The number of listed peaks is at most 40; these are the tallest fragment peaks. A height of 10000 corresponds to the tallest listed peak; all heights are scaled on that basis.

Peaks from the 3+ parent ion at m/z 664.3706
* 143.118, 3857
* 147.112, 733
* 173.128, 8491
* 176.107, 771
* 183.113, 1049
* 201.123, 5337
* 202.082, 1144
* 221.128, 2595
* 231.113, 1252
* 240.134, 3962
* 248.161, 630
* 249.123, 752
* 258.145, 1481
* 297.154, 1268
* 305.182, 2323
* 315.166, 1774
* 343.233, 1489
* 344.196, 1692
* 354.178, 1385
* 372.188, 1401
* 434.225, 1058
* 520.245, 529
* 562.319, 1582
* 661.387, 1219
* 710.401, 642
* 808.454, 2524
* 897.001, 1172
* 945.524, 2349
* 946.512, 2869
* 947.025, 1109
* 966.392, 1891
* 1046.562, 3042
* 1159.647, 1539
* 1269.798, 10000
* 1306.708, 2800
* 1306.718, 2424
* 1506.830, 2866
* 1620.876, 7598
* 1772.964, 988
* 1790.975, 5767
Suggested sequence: VTGINSIFLTHFVKEGTK
Match probability: 0.99
Chemical formula: C92H147N23O26
Calculated mass: 1990.0888 Da
Mass error: +0.6 ppm
Intensity explained: 65%
Backbone bonds with an ion: 16 of 17
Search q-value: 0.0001
Protein: Glutamate-1-semialdehyde 2,1-aminomutase (hemL1, A0A060HG29)
Measured neutral mass: 1990.090 Da
Residues whose order the peaks leave open: T10-H11
Fragment assignments: a2 at 173.128; y14 at 1620.876; y16 at 1790.975; b2 at 201.123; b3-H2O at 240.134; y9 at 1046.562; y17^2 at 946.512; y13 at 1506.830; y7 at 808.454; y11 at 1306.718; y3 at 305.182; int(INS) at 315.166; y5 at 562.319; y10 at 1159.647; b3 at 258.145; int(GINS) at 372.188; int(INS-H2O) at 297.154; y6 at 661.387; int(NS) at 202.082; y4 at 434.225; b2-H2O at 183.113; y16-H2O at 1772.964; y1 at 147.112; y12^2 at 710.401; y2 at 248.161

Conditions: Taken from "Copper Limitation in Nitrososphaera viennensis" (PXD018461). The sample was taken from Nitrososphaera viennensis EN76. The sample: strain: EN76; material: cells; treatment: copper limitation (TETA chelator); time: 13 days; extract: TRIzol protein extract. For digestion, trypsin was used. Run on Q Exactive Plus. The software merged each recognised isotope cluster into one peak at charge 1.